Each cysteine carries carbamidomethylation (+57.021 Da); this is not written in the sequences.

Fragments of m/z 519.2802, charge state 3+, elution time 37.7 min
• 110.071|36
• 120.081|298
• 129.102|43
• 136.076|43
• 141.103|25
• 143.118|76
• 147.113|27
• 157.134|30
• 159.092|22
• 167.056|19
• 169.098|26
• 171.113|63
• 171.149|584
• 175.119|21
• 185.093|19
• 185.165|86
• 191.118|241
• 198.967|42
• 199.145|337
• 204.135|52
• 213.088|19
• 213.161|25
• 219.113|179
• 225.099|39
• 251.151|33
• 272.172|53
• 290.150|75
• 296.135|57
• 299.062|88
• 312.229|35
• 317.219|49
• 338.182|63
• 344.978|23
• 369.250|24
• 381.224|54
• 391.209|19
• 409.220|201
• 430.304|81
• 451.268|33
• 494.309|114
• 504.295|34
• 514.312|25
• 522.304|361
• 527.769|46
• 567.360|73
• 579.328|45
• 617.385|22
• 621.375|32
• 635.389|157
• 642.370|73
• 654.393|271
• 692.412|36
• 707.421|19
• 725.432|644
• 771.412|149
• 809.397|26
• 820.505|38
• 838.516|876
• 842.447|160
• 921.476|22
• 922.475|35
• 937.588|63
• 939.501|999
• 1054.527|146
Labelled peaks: Imm-F 120.08, y1 175.12, a2 191.12, b2 219.11, y2 272.17, b3 290.15, y4 514.31, y9++ 527.77, y5 642.37, y6 771.41, y7 842.45, y8-NH3 922.48, y8 939.50, y9 1054.53
Call: AFAVIDPAEQNKPR
Confidence: 0.99
Mods: none | Chemical formula: C69H110N20O21 | Monoisotopic mass: 1554.8154 Da | Error: +2.1 ppm | Share of listed intensity explained: 32% | Bond coverage: 10 of 13 | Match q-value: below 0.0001 | From protein: RNA polymerase sigma factor RpoD (rpoD, A0A0B7GRD2) | Residues: 170-183 | Order not shown by the fragments: A1-F2, V4-I5, N11-K12
Apparently also in the isolation window: VVIASHLLGK, 2+, precursor 518.83. Ions: y1 147.11, b2 199.15, y2 204.14, b3 312.23, y3 317.22, y4 430.30, y5 567.36, y6 654.39, y7 725.43, y8 838.52, y9 937.59

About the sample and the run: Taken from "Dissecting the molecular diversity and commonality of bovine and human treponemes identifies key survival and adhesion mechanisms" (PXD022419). Sample details: organism: Treponema phagedenis; material: cell pellet. enzyme=trypsin. Source instrument: Q Exactive.